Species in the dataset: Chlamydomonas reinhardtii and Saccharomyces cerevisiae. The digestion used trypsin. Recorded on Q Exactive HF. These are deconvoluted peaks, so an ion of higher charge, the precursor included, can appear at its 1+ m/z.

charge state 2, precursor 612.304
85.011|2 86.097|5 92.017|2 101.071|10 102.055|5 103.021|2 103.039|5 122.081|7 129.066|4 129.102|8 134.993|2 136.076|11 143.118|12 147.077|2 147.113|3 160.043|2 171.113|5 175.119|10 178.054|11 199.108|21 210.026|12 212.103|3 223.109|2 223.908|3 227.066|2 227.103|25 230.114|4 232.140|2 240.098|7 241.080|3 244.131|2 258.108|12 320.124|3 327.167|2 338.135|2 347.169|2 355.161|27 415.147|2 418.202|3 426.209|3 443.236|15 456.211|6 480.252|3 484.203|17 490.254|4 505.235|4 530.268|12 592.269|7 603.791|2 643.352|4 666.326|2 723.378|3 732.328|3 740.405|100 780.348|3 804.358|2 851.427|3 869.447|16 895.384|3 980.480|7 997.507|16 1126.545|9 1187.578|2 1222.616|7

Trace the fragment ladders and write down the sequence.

The precursor's neutral mass is 1222.593 Da, given m/z 612.304 and charge 2+.

Reading from the C-terminal end, the y series starts at water plus a proton (19.018):
y1 175.119: +156.101 = R
y2 232.140: +57.021 = G
y4 443.236: +211.096 = perhaps N + P (order unknown)
y5 530.268: +87.032 = S
y6 643.352: +113.084 = L/I
y7 740.405: +97.053 = P
y8 869.447: +129.042 = E
y9 997.507: +128.060 = Q
y10 1126.545: +129.038 = E
From the end of the y ladder to the whole peptide (MH+): 97.06 = P

b ions read from the N-terminal end; the starting point is a proton (1.007):
b2 227.103: +226.096 = perhaps E + P (order unknown)
b3 355.161: +128.058 = Q
b4 484.203: +129.042 = E

Reading, N- to C-terminus: PEQEPLS[gap 211.096]GR (unresolved stretches are given as masses). Any L could be I.

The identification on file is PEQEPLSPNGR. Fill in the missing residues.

211.096 Da is PN, whose residues add up to 211.096.
Calculated mass 1222.594 Da; observed 1222.593 Da.

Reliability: 99%
Explained peaks:
immonium L/I	86.097
immonium Q	101.071
immonium E	102.055
y1	175.119
a2	199.108
int. PN	212.103
b2	227.103
int. EQ-28	230.114
y2	232.140
int. EQ-18	240.098
int. EQ	258.108
a3	327.167
b3-17	338.135
b3	355.161
y4-17	426.209
y4	443.236
a4	456.211
b4	484.203
y9-18^2+	490.254
y5	530.268
prec-17^2+	603.791
y6	643.352
y7-17	723.378
y7	740.405
y8	869.447
y9-17	980.480
y9	997.507
y10	1126.545